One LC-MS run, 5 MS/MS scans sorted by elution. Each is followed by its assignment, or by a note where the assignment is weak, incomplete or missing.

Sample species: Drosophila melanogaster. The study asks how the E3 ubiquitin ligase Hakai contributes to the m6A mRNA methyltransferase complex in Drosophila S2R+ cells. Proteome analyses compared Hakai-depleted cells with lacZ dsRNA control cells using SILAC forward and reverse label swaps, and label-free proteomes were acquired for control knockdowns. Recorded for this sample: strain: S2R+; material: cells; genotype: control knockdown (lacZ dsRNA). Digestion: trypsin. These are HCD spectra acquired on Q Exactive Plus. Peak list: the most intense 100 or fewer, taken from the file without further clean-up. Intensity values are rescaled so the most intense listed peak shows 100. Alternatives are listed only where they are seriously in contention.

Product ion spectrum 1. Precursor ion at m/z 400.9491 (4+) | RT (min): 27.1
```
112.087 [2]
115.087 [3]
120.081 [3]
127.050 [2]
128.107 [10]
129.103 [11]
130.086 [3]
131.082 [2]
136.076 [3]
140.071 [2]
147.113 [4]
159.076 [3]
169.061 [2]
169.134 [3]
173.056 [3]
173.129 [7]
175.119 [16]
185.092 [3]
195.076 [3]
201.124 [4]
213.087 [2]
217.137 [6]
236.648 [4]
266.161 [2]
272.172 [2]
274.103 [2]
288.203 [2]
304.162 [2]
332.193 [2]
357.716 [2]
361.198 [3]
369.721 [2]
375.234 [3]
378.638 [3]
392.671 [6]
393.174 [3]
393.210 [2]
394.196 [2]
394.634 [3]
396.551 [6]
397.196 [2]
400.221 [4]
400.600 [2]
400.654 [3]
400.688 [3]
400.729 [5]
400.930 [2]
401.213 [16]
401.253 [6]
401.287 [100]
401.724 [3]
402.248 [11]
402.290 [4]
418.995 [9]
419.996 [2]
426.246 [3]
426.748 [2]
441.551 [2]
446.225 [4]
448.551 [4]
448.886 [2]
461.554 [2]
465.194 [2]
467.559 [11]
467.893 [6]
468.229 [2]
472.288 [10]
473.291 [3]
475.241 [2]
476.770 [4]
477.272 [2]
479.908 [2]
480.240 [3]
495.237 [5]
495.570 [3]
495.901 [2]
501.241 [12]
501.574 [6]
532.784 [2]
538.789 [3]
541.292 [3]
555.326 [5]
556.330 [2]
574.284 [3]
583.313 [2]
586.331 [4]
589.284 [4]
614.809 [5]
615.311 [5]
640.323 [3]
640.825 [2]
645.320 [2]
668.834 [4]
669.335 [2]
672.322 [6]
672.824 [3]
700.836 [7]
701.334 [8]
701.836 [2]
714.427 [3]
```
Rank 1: VTGDM[Oxidation]Q[Deamidated]THKNPSLR [confident, 99%]
Calculated monoisotopic mass: 1599.7675 Da
Organism: Drosophila melanogaster
Peak assignments:
112.09  Imm-R-NH3
173.13  a2+
175.12  y1+
201.12  b2+
236.65  y4++
274.10  TGD internal
288.20  y2+
357.72  y6++
361.20  y9+++
375.23  y3+
426.25  y7++
426.75  y7++ iso1
448.55  y11+++
448.89  y11+++ iso1
467.56  y12+++
467.89  y12+++ iso1
468.23  y12+++ iso2
472.29  y4+
473.29  y4+ iso1
476.77  y8++
477.27  y8++ iso1
501.24  y13+++
501.57  y13+++ iso1
541.29  y9++
586.33  y5+
614.81  y10++
615.31  y10++ iso1
640.32  y11-CH4SO++
640.83  y11-CH4SO++ iso1
668.83  y12-CH4SO++
669.34  y12-CH4SO++ iso1
672.32  y11++
672.82  y11++ iso1
700.84  y12++
701.33  y12++ iso1
701.84  y12++ iso2
714.43  y6+

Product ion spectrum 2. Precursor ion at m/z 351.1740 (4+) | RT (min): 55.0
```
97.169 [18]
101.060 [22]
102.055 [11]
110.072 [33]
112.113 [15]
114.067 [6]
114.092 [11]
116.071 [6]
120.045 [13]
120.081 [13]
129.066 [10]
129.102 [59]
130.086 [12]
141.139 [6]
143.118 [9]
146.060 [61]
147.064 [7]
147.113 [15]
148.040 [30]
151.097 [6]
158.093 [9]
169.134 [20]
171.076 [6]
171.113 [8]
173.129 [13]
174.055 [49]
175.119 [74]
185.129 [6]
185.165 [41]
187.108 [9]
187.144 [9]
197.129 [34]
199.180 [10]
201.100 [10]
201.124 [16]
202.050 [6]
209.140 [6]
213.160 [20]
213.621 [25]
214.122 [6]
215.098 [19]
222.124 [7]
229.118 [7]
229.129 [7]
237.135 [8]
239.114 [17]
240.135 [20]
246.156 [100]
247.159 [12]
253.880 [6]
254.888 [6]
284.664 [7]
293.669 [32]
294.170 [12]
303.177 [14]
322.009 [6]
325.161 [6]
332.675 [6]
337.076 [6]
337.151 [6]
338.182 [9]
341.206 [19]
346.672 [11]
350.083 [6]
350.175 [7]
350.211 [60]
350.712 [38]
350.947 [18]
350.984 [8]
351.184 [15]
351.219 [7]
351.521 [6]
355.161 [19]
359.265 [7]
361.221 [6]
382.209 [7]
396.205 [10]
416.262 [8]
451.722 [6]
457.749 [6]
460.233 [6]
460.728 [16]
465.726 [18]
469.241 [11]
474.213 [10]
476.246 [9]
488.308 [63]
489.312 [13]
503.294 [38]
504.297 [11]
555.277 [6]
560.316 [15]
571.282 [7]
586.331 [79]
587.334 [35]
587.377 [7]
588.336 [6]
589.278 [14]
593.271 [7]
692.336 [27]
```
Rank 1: EKDVTHVEW[Dioxidation]AR [fairly confident, 90%]
Calculated monoisotopic mass: 1400.6684 Da
Organism: Drosophila melanogaster
Peak assignments:
102.06  a1+
110.07  Imm-H
158.09  y1-NH3+
175.12  y1+
229.13  y2-NH3+
240.14  b2-H2O+
246.16  y2+
247.16  y2+ iso1
338.18  VTH internal
346.67  y5++
355.16  b3-H2O+
396.21  b7-H2O++
460.73  b8-H2O++
465.73  y7++
555.28  b5-H2O+
593.27  y4+
692.34  y5+

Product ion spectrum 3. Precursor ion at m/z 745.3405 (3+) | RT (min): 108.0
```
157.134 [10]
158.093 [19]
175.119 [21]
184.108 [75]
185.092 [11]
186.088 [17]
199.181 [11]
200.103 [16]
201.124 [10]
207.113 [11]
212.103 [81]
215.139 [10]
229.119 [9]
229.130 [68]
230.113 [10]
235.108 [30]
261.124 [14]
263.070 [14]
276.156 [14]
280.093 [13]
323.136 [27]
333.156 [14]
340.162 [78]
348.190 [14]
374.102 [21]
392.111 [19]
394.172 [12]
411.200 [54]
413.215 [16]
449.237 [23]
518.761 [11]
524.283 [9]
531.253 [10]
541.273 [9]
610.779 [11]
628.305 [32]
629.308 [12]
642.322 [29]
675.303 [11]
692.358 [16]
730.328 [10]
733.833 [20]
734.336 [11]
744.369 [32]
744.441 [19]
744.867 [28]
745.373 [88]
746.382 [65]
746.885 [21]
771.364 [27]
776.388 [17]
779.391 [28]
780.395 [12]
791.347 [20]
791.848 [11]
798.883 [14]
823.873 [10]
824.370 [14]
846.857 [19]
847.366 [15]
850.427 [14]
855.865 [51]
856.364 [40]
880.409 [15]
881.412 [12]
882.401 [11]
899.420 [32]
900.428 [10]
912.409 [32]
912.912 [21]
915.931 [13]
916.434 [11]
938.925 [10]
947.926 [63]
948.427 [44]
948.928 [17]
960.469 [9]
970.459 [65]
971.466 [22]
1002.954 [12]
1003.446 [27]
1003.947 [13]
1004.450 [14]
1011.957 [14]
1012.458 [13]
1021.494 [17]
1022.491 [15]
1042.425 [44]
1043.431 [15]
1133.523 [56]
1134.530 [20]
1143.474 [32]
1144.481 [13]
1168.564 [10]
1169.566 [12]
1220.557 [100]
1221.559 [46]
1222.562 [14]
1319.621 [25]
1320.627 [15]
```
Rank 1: [Delta:H(2)C(2)]-NAQAIEDM[Oxidation]VSYAQETQHEK [leaning, 80%] / none of these [doubtful, 20%]
Peak assignments:
184.11  a2+
200.10  AQ internal
207.11  y3++
212.10  b2+
230.11  TQ internal
235.11  YA internal
263.07  DM[Oxidation] internal
276.16  y2+
323.14  b3-NH3+
340.16  b3+
374.10  EDM[Oxidation]-H2O internal
392.11  EDM[Oxidation] internal
394.17  b4-NH3+
411.20  b4+
413.22  y3+
524.28  b5+
541.27  y4+
610.78  y10++
642.32  y5+
733.83  y12++
734.34  y12++ iso1
771.36  y6+
791.35  y13++
791.85  y13++ iso1
823.87  y14-CH4SO++
824.37  y14-CH4SO++ iso1
846.86  y14-H2O++
847.37  y14-H2O++ iso1
855.87  y14++
856.36  y14++ iso1
880.41  y15-CH4SO++
882.40  y7-NH3+
899.42  y7+
900.43  y7+ iso1
912.41  y15++
912.91  y15++ iso1
915.93  y16-CH4SO++
916.43  y16-CH4SO++ iso1
938.93  y16-H2O++
947.93  y16++
948.43  y16++ iso1
948.93  y16++ iso2
970.46  y8+
971.47  y8+ iso1
1002.95  y17-H2O++
1003.45  y17-NH3++
1003.95  y17-NH3++ iso1
1004.45  y17-NH3++ iso2
1011.96  y17++
1012.46  y17++ iso1
1133.52  y9+
1134.53  y9+ iso1
1220.56  y10+
1221.56  y10+ iso1
1222.56  y10+ iso2
1319.62  y11+
1320.63  y11+ iso1

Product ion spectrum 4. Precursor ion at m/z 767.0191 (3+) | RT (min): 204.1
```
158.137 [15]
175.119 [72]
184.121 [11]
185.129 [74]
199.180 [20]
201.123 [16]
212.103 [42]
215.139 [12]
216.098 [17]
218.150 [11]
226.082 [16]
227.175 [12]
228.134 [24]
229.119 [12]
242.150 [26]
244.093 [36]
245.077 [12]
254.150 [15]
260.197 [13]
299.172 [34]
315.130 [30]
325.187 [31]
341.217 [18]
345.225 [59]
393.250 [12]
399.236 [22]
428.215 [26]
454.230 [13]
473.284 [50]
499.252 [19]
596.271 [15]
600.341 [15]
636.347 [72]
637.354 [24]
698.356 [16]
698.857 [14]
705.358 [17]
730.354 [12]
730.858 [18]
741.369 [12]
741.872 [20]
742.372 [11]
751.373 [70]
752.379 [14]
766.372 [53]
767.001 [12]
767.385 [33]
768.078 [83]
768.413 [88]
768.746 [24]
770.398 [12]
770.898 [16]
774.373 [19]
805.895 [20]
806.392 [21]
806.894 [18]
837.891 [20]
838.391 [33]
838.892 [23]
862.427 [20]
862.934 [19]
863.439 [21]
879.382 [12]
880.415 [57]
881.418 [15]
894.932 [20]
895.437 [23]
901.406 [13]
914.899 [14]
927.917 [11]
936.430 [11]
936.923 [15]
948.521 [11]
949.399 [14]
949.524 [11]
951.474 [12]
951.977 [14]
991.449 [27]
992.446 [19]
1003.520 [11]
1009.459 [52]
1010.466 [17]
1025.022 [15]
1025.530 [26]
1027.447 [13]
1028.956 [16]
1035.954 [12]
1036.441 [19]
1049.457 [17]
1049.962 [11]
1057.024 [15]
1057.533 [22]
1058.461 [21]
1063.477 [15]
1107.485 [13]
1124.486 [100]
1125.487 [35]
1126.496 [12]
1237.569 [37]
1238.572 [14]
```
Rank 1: not identified

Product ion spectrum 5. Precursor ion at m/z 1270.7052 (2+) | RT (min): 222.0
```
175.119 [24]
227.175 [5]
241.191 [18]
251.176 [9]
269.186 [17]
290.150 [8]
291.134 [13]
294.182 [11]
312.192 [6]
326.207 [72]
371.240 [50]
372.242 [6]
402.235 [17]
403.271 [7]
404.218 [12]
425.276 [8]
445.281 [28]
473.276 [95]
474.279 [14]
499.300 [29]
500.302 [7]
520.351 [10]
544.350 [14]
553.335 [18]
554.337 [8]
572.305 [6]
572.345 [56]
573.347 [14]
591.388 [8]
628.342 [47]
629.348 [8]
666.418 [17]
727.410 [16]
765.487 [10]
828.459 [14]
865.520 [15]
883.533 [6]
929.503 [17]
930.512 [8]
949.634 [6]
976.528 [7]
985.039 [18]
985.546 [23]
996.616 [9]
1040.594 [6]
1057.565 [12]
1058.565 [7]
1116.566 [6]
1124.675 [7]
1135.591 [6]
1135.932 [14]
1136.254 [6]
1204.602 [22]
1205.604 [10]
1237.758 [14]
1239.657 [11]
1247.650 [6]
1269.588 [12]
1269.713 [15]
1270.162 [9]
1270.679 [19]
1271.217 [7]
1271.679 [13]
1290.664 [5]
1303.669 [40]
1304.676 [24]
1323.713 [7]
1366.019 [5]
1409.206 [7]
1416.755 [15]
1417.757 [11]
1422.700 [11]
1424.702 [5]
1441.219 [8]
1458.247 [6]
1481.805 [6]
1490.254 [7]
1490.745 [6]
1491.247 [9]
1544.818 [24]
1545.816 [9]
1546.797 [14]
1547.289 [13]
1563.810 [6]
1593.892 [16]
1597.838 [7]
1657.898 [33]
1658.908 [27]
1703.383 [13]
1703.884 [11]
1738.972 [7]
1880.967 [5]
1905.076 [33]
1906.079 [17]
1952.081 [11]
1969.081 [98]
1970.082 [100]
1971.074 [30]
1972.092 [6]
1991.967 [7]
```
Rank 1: [Acetyl]-IIGFVPTILQIVM[Oxidation]QTTVEQPVR [fairly confident, 90%]
Calculated monoisotopic mass: 2539.4084 Da
Organism: Drosophila melanogaster
Peak assignments:
175.12  y1+
227.18  IL internal
241.19  a2+
251.18  b2-H2O+
269.19  b2+
294.18  PTI-H2O internal
312.19  PTI internal
326.21  b3+
371.24  y3+
372.24  y3+ iso1
425.28  PTIL internal
445.28  a4+
473.28  b4+
474.28  b4+ iso1
499.30  y4+
500.30  y4+ iso1
544.35  a5+
553.34  PTILQ internal
554.34  PTILQ internal iso1
572.35  b5+
573.35  b5+ iso1
628.34  y5+
629.35  y5+ iso1
666.42  PTILQI internal
727.41  y6+
828.46  y7+
865.52  b8-H2O+
883.53  b8+
929.50  y8+
930.51  y8+ iso1
976.53  y17-NH3++
985.04  y17++
985.55  y17++ iso1
996.62  b9+
1057.57  y9+
1058.57  y9+ iso1
1124.68  b10+
1204.60  y10+
1205.60  y10+ iso1
1237.76  b11+
1303.67  y11+
1304.68  y11+ iso1
1416.76  y12+
1417.76  y12+ iso1
1544.82  y13+
1545.82  y13+ iso1
1593.89  y14-CH4SO+
1657.90  y14+
1658.91  y14+ iso1
1905.08  y17-CH4SO+
1906.08  y17-CH4SO+ iso1
1969.08  y17+
1970.08  y17+ iso1
1971.07  y17+ iso2
1972.09  y17+ iso3